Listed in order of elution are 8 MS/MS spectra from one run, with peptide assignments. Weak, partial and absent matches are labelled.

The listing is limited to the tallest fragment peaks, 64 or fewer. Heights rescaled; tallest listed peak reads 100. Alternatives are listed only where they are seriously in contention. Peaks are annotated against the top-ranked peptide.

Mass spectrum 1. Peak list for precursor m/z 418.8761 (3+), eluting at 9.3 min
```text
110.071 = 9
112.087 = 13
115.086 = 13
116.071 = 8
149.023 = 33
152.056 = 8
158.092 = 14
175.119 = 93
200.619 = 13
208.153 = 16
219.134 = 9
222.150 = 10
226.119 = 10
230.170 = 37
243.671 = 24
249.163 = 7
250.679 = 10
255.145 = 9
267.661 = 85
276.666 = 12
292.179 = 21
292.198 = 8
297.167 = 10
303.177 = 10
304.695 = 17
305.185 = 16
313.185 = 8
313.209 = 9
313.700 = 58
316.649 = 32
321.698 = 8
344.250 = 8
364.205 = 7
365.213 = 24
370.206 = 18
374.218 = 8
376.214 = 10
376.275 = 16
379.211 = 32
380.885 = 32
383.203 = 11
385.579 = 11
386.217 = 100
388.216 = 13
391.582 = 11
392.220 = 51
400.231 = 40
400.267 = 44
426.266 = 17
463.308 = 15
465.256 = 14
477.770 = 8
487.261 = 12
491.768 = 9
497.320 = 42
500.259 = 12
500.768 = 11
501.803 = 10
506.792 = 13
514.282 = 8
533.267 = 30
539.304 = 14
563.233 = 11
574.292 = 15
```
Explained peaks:
y1 +R 175.119
y2 +Q 303.177
y3 +P 400.231
y3²⁺ 200.619
y4 +S 487.261
y5 +S 574.292
b2²⁺ +[TMT6plex]-RG 222.150
y1-NH3 158.092
y3-NH3 383.203
b2-NH3 426.266
b4-H3PO4²⁺ 292.179
b6-H3PO4²⁺ 379.211
b8-H3PO4²⁺ 491.768
precursor-H3PO4³⁺ 386.217
R-NH3 immonium 112.087
cleaved tag 230.170
Best hit: [TMT6plex]-RGAS[Phospho]SSPQR
Match probability: 0.98
Chemical formula: C44[13C]4H85N17[15N]O19P; Neutral mass: 1253.606 Da

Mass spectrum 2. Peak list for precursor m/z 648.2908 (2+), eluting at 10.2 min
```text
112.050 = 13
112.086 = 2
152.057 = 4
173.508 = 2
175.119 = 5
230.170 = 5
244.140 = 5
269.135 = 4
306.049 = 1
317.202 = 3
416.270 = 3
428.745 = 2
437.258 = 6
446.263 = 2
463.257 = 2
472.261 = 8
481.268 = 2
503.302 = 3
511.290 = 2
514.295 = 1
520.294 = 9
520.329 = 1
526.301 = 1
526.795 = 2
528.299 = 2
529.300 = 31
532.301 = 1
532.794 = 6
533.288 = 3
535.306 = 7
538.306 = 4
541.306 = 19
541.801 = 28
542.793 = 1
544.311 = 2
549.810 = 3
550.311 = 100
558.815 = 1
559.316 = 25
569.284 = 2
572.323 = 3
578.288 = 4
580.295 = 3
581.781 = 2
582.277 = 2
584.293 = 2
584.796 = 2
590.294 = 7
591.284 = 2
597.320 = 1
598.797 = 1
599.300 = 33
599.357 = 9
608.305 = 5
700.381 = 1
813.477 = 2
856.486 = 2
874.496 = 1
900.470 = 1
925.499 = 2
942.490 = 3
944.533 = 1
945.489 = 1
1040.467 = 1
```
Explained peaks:
y1 +R 175.119
b1 +[TMT6plex]-S 317.202
b2 +V 416.270
b3 +S 503.302
y2-H3PO4 244.140
y4-H3PO4 528.299
b4-H3PO4 572.323
b5-H3PO4 700.381
b6-H3PO4 856.486
b6-H3PO4²⁺ 428.745
precursor-H3PO4²⁺ 599.300
R-NH3 immonium 112.086
cleaved tag 230.170
Best hit: [TMT6plex]-SVSS[Phospho]QRS[Phospho]R
Match probability: 0.85
Competing matches: none of these 0.15
Chemical formula: C42[13C]4H85N16[15N]O22P2; Neutral mass: 1294.567 Da

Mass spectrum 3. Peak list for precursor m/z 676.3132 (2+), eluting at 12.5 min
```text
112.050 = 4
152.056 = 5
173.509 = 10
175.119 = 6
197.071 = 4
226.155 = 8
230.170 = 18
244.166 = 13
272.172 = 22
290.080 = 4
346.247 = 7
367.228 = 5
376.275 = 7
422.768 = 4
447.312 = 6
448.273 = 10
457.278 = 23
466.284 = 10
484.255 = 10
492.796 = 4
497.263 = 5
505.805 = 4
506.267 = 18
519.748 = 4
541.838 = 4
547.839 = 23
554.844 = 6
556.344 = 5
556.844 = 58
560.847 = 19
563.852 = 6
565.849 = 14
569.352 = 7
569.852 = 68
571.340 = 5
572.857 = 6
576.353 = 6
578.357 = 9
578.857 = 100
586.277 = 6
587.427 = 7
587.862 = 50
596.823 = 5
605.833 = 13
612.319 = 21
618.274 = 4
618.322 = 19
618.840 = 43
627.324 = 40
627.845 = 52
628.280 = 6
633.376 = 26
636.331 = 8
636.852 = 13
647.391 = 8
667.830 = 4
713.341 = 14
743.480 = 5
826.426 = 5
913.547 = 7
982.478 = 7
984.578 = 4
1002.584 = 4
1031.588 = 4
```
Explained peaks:
y1 +R 175.119
y2 +P 272.172
b1 +[TMT6plex]-H 367.228
b5 713.341
b6 +I 826.426
b8-H3PO4 982.478
precursor-H3PO4²⁺ 627.324
cleaved tag 230.170
Best hit: [TMT6plex]-HGSSDISS[Phospho]PR
Match probability: 0.75
Competing matches: [TMT6plex]-HGSSDIS[Phospho]SPR 0.15
Neutral mass: 1350.612 Da

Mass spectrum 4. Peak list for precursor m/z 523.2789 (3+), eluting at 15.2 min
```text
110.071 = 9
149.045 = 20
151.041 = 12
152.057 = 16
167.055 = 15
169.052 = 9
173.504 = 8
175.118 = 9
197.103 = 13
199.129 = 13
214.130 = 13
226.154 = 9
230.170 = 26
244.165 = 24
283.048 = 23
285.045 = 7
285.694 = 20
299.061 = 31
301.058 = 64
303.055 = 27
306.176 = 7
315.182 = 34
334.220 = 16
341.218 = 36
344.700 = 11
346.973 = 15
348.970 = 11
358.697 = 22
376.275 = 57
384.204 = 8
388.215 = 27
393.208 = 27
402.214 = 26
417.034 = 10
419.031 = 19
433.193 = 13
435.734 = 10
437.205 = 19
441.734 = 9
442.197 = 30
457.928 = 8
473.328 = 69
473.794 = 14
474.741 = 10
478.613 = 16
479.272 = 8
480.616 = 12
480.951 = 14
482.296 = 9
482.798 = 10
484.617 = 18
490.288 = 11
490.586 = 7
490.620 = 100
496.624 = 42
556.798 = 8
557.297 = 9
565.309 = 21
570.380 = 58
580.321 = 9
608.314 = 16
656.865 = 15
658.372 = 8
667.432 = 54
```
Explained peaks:
y1 +K[TMT6plex] 376.275
y2 +P 473.328
y3 +P 570.380
y3²⁺ 285.694
y4 +P 667.432
y4²⁺ 334.220
b4-H3PO4²⁺ 315.182
b5-H3PO4²⁺ 358.697
b6-H3PO4²⁺ 402.214
b6-H2O²⁺ 442.197
precursor-H3PO4³⁺ 490.620
cleaved tag 230.170
Best hit: [TMT6plex]-S[Phospho]RSSSSPPPK[TMT6plex]
Match probability: 0.35
Competing matches: [TMT6plex]-SRSS[Phospho]SSPPPK[TMT6plex] 0.35; [TMT6plex]-SRS[Phospho]SSSPPPK[TMT6plex] 0.20; [TMT6plex]-SRSSS[Phospho]SPPPK[TMT6plex] 0.05
Neutral mass: 1566.815 Da

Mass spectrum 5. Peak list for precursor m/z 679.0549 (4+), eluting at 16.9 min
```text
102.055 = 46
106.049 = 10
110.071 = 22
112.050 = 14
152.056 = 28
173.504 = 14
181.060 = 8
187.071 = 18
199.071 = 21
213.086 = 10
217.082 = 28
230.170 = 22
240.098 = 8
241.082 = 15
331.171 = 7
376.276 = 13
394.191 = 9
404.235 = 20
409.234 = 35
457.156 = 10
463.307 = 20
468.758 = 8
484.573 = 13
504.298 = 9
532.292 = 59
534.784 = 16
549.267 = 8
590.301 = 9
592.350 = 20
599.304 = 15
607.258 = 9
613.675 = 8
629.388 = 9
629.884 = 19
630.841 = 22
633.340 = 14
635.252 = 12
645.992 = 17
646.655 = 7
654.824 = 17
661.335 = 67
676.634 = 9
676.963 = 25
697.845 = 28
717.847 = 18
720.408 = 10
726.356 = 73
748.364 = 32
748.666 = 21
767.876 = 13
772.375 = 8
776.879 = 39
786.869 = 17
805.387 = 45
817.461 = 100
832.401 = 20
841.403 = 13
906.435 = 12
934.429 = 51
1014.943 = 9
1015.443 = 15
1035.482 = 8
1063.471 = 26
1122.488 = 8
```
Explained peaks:
y1 +K[TMT6plex] 376.276
y2 +S 463.307
y3 +E 592.350
y4 +Q 720.408
y5 +P 817.461
y5²⁺ 409.234
y7²⁺ +NH 534.784
y8²⁺ +E 599.304
b2 +[TMT6plex]-SS 404.235
b3 +Q 532.292
b4 +E 661.335
b5 +S 748.364
b6 +G 805.387
b7 +E 934.429
b8 +E 1063.471
y6-H2O²⁺ 468.758
y8-H2O²⁺ 590.301
y9-NH3²⁺ 654.824
y10-H3PO4²⁺ 697.845
y11-H3PO4²⁺ 726.356
y12-H3PO4²⁺ 776.879
y13-H3PO4²⁺ 841.403
a3 504.298
a4 633.340
a7 906.435
a8 1035.482
int. GE 187.071
int. ES-H2O 199.071
int. ES 217.082
E immonium 102.055
H immonium 110.071
cleaved tag 230.170
Best hit: [TMT6plex]-SSQESGEETGS[Phospho]QENHPQESK[TMT6plex]
Match probability: 0.99
Chemical formula: C100[13C]8H172N29[15N]2O48P; Neutral mass: 2712.190 Da

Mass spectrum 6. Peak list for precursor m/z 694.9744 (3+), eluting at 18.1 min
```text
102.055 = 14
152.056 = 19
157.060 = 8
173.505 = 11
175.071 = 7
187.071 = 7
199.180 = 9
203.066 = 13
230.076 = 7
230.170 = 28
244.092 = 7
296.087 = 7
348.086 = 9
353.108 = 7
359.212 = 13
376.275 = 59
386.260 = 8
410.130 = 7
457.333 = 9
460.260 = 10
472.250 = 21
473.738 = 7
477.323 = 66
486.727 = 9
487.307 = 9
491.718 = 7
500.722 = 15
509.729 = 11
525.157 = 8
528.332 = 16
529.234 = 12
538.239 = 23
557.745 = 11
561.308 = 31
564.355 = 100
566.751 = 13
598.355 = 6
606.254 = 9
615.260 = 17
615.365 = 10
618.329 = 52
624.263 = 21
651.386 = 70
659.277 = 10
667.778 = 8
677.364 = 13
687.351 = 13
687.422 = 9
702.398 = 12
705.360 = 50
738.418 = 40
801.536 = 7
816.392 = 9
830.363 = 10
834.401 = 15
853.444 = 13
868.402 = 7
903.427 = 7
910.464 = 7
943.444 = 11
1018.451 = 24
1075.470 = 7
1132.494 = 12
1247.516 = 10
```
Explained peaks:
y1 +K[TMT6plex] 376.275
y2 +T 477.323
y3 +S 564.355
y4 +S 651.386
y5 +S 738.418
y6 +D 853.444
y7 +G 910.464
b1 +[TMT6plex]-E 359.212
b2 +T 460.260
b3 +T 561.308
b4 +G 618.329
b5 +S 705.360
b6 +E 834.401
b5-H2O 687.351
b6-H2O 816.392
b7-H3PO4 903.427
b8-H3PO4 1018.451
b9-H3PO4 1075.470
b10-H3PO4 1132.494
b11-H3PO4 1247.516
a5 677.364
int. SS-H2O 157.060
int. SS 175.071
int. DS 203.066
int. DGG 230.076
E immonium 102.055
cleaved tag 230.170
Best hit: [TMT6plex]-ETTGSES[Phospho]DGGDSSSTK[TMT6plex]
Match probability: 0.99
Chemical formula: C73[13C]8H134N19[15N]2O40P; Neutral mass: 2081.901 Da

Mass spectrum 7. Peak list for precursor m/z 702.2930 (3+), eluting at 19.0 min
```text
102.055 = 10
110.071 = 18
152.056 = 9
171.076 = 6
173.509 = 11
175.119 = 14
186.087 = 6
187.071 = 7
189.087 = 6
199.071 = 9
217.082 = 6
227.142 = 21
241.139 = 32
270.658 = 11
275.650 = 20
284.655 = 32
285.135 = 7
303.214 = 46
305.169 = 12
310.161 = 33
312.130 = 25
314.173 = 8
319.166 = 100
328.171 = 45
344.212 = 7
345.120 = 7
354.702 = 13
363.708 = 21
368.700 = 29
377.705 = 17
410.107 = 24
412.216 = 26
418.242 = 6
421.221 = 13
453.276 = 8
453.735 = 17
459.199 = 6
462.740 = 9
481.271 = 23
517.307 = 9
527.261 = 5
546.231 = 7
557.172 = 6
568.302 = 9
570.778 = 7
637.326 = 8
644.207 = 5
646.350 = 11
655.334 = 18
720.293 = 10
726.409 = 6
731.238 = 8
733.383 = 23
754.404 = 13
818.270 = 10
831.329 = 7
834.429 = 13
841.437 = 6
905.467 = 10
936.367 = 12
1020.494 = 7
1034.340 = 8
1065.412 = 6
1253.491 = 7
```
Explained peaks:
y3 +HS[Phospho]S 410.107
y4 +F 557.172
y5 +S 644.207
y6 +S 731.238
y7 +S 818.270
y9 +SE 1034.340
b2 +[TMT6plex]-GG 344.212
b3 +H 481.271
b3²⁺ 241.139
b4 +S 568.302
b4²⁺ 284.655
b5 +S 655.334
b5²⁺ 328.171
b6 +V 754.404
b6²⁺ 377.705
b7 +S 841.437
b7²⁺ 421.221
y3-H3PO4 312.130
y4-H3PO4 459.199
y5-H3PO4 546.231
y7-H3PO4 720.293
y9-H3PO4 936.367
y10-H3PO4 1065.412
y12-H3PO4 1253.491
b4-H2O²⁺ 275.650
b5-H2O 637.326
b5-H2O²⁺ 319.166
b6-H2O²⁺ 368.700
b7-H2O²⁺ 412.216
b8-H2O²⁺ 462.740
b9-H2O²⁺ 527.261
b10-H2O²⁺ 570.778
a3 453.276
a6 726.409
int. ST-H2O 171.076
int. ST 189.087
int. ES-H2O 199.071
int. ES 217.082
int. FH 285.135
E immonium 102.055
H immonium 110.071
Best hit: [TMT6plex]-GGHSSVSTESESSSFHS[Phospho]S
Match probability: 0.65
Competing matches: [TMT6plex]-GGHSSVSTESESSSFHSS[Phospho] 0.30
Neutral mass: 2103.857 Da

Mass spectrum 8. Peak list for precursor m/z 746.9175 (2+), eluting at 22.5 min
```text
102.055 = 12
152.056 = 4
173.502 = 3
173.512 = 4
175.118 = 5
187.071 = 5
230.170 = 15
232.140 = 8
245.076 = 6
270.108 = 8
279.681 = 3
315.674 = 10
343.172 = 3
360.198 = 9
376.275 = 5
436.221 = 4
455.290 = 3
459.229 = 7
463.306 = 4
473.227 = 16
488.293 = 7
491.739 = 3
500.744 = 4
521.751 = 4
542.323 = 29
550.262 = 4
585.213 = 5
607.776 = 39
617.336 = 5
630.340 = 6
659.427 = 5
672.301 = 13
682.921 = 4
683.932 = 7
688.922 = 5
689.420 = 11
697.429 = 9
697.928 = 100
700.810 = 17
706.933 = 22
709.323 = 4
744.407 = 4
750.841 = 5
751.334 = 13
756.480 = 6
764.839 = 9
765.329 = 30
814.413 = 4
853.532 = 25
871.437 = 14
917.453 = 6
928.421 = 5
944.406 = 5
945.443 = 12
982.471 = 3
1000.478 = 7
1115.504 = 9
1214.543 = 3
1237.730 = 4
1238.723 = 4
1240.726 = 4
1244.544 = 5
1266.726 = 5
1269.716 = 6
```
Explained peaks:
y1 +K[TMT6plex] 376.275
y2 +S 463.306
y4 +PV 659.427
y5 +P 756.480
y6 +P 853.532
b2-H2O 455.290
b3-H3PO4 542.323
precursor-H3PO4²⁺ 697.928
cleaved tag 230.170
Best hit: [TMT6plex]-SRS[Phospho]PPPVSK[TMT6plex]
Match probability: 0.85
Competing matches: [TMT6plex]-S[Phospho]RSPPPVSK[TMT6plex] 0.15
Chemical formula: C57[13C]8H112N15[15N]2O20P; Neutral mass: 1491.820 Da

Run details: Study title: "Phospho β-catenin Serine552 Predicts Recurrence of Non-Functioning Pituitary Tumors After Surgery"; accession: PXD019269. organism=Homo sapiens. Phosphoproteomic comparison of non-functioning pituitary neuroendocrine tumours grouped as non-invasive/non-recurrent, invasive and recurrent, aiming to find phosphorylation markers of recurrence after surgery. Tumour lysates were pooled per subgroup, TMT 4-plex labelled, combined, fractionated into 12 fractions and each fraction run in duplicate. SDS lysis of frozen tumour tissue, pooling per subgroup, trypsin digestion, TMT 4-plex labelling, basic pH RP fractionation into 12 fractions, TiO2 phosphopeptide enrichment; nanoLC-MS/MS on Orbitrap Fusion/Velos, HCD, data-dependent. The sample: material: pituitary tumour tissue; clinical group: non-functioning pituitary tumour; extract: TiO2 phosphopeptide enrichment; tmt channels: non-invasive/non-recurrent (126), invasive (127, 129), recurrent (130); fraction: bRPLC fraction 2. The proteins were cleaved with trypsin. Fragmentation was done with HCD.